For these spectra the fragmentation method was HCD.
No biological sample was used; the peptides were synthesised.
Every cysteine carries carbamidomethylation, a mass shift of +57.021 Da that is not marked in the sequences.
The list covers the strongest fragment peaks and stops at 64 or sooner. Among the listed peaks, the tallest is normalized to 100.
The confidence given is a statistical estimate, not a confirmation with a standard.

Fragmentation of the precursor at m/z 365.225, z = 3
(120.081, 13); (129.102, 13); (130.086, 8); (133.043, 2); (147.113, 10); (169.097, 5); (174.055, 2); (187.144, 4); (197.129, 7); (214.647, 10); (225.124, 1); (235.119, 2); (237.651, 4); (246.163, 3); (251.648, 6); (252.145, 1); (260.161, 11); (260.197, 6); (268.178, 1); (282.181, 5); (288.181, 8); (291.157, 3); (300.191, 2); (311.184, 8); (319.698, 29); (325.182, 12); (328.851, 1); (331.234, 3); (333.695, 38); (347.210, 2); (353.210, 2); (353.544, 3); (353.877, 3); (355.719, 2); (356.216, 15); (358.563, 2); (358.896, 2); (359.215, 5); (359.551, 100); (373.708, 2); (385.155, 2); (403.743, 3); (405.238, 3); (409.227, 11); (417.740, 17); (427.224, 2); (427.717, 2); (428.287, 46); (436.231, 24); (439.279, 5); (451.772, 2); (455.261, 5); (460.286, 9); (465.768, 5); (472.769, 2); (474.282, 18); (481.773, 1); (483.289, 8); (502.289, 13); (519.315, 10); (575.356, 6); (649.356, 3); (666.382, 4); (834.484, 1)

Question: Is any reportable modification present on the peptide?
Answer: No.

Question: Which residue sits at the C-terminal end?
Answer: Lysine, written K.

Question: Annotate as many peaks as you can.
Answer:
147.113 y1
260.197 y2
331.234 y3
428.287 y4
214.647 y4++
575.356 y5
288.181 y5++
405.238 y7++
483.289 y8++
519.315 b4
260.161 b4++
666.382 b5
333.695 b5++
417.740 b7++
474.282 b8++
129.102 y1-H2O
130.086 y1-NH3
268.178 b2-NH3
502.289 b4-NH3
251.648 b4-NH3++
649.356 b5-NH3
325.182 b5-NH3++
373.708 b6-NH3++
409.227 b7-NH3++
465.768 b8-NH3++
359.551 prec-NH3+++
169.097 internal PA
235.119 internal PH
282.181 internal PAL
120.081 F immonium

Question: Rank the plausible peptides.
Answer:
* KRPHFPALK [very strong]

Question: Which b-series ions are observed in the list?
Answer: b4, b5, b7 and b8.

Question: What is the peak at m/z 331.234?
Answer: Assignment for m/z 331.234: y3, i.e. the last 3 residues (ALK), charge 1+.